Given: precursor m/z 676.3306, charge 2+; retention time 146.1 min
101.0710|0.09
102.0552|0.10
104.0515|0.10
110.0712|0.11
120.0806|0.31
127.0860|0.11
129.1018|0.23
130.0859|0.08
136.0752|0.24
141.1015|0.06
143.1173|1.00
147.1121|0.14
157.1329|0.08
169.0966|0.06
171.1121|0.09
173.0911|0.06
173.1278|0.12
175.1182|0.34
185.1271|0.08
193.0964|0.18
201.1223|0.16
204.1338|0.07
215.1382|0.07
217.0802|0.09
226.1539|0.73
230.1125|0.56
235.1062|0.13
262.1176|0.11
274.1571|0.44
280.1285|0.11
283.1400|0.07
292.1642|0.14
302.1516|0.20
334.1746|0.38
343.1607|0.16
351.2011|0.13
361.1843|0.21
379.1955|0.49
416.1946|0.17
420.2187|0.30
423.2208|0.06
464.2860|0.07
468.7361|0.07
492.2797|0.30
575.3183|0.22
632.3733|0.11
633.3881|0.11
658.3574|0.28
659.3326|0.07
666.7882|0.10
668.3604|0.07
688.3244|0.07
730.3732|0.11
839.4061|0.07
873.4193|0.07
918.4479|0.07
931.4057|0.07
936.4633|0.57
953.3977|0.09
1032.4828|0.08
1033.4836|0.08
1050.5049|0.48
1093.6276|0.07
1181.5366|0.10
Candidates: {"[Carbamidomethyl]-LMNPTTDVFEK": "likely"}
Interpreted peaks: a1 at 143.1173; y8 at 936.4633; y9 at 1050.5049; a2 at 274.1571; Imm-F at 120.0806; y1-H2O at 129.1018; b2 at 302.1516; b3 at 416.1946; y1 at 147.1121; y10 at 1181.5366; Imm-M at 104.0515; Imm-E at 102.0552; b1 at 171.1121; y1-NH3 at 130.0859; y9-NH3 at 1033.4836; y7 at 839.4061; y8-H2O at 918.4479; y8^2 at 468.7361; y3 at 423.2208

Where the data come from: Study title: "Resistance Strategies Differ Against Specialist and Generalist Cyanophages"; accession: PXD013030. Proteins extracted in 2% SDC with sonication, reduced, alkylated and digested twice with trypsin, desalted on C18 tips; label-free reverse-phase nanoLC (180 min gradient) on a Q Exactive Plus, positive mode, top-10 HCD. Sample details: organism: Synechococcus; treatment: cyanophage infection. Proteolytic enzyme: trypsin. Fragmentation was carried out by HCD.